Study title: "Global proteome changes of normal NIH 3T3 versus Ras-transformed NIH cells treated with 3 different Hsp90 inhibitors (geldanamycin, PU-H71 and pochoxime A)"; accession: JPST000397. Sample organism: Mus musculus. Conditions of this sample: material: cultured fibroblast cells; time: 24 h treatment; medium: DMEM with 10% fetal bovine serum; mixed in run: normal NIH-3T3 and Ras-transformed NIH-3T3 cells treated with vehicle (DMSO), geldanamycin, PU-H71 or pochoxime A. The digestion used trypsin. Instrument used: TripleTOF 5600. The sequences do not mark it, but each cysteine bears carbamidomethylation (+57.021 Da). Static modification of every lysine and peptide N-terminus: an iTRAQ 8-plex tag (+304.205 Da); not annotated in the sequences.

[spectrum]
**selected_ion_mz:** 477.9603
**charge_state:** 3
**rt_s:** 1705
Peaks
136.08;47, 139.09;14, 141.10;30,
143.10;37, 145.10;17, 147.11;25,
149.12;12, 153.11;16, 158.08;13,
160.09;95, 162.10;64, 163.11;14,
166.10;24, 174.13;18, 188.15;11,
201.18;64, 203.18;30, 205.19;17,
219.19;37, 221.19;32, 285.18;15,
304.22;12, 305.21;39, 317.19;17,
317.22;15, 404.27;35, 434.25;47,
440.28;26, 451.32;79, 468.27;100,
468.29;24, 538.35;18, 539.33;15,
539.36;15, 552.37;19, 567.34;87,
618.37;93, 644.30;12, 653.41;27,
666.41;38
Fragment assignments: y1 +K = 451.32; y2 +S = 538.35; b3 +VVD = 618.37; imm Y = 136.08
Peptide call: VVDIYSK
Certainty: 85%
Molecular formula: C52[13C]14H110N14[15N]2O18
Calculated monoisotopic mass: 1430.8594 Da
Precursor mass error: -0.3 ppm
Share of listed intensity explained: 17%
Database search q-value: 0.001
Precursor neutral mass: 1430.859 Da